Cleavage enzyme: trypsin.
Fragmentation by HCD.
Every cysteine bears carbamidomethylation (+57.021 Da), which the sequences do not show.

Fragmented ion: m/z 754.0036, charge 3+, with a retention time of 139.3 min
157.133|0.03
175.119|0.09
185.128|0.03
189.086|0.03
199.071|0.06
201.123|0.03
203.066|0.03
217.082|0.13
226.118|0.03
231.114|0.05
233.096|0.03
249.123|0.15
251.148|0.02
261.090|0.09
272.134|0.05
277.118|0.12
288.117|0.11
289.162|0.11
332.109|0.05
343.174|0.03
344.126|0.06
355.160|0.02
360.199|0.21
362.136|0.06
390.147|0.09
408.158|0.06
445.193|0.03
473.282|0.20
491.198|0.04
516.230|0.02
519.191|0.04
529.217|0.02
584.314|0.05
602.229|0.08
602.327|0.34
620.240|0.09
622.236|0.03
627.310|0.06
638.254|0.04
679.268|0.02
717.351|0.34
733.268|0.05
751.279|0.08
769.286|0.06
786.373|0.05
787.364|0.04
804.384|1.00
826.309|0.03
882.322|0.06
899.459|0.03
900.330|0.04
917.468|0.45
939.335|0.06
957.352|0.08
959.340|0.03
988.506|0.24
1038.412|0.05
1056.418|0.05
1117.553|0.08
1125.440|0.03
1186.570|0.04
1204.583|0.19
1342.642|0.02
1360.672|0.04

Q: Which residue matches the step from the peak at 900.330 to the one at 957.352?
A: The spacing comes out at 57.022. That corresponds to glycine (G), residue mass 57.021.

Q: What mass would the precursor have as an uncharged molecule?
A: Evaluating 3 × (m/z − 1.00728) gives 2258.989 Da.

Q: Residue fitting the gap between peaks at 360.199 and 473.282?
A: Spacing 113.083 -> leucine or isoleucine (L/I), residue mass 113.084.

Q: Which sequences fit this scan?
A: EFMETMMGVSEALSDEIANR
Posterior probability: 99%

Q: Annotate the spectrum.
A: 175.119 = y1 +R, 289.162 = y2 +N, 360.199 = y3 +A, 473.282 = y4 +I, 602.327 = y5 +E, 717.351 = y6 +D, 804.384 = y7 +S, 917.468 = y8 +L, 988.506 = y9 +A, 1117.553 = y10 +E, 1204.583 = y11 +S, 1360.672 = y13 +GV, 277.118 = b2 +EF, 408.158 = b3 +M, 638.254 = b5 +ET, 769.286 = b6 +M, 900.330 = b7 +M, 957.352 = b8 +G, 1056.418 = b9 +V, 272.134 = y2-NH3, 343.174 = y3-NH3, 584.314 = y5-H2O, 786.373 = y7-H2O, 787.364 = y7-NH3, 899.459 = y8-H2O, 1186.570 = y11-H2O, 390.147 = b3-H2O, 519.191 = b4-H2O, 620.240 = b5-H2O, 751.279 = b6-H2O, 882.322 = b7-H2O, 939.335 = b8-H2O, 1038.412 = b9-H2O, 1125.440 = b10-H2O, 249.123 = a2, 157.133 = int(AL-CO), 185.128 = int(AL), 189.086 = int(SE-CO), 199.071 = int(SE-H2O), 201.123 = int(LS), 203.066 = int(SD), 217.082 = int(SE), 233.096 = int(TM), 261.090 = int(ME), 288.117 = int(SEA), 332.109 = int(SDE), 344.126 = int(MET-H2O), 362.136 = int(MET), 445.193 = int(LSDE)

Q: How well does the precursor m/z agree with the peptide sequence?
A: The m/z calculates to 754.0025, so the error is +1.4 ppm.

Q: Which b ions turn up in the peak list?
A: b2, b3, b5, b6, b7, b8 and b9.

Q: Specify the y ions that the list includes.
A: y1, y2, y3, y4, y5, y6, y7, y8, y9, y10, y11 and y13.